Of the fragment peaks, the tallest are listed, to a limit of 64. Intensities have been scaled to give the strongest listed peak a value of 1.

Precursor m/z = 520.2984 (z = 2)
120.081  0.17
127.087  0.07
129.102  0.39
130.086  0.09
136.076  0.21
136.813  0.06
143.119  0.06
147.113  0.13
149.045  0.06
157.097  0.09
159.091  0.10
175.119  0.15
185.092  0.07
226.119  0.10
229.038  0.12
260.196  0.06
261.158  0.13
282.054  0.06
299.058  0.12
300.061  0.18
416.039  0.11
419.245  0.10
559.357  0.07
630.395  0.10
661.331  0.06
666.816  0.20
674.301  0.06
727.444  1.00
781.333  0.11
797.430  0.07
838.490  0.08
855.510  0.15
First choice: SPQPAAVLTR [99%]
Modifications: none | Molecular formula: C45H78N14O14 | Explained intensity: 40% | Taxon: Homo sapiens | Measured neutral mass: 1038.582 Da | Order not shown by the fragments: S1-P2, A6-T9
Identified fragments: {"727.44": "y7", "855.51": "y8", "175.12": "y1", "419.25": "y8-H2O++", "630.40": "y6", "157.10": "a2", "838.49": "y8-NH3", "559.36": "y5", "185.09": "b2"}

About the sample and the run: Source species: Homo sapiens. The sample: material: frontal cortex; clinical group: Alzheimer's disease. The sample was digested using trypsin. How were the spectra acquired? On Orbitrap Eclipse, using HCD.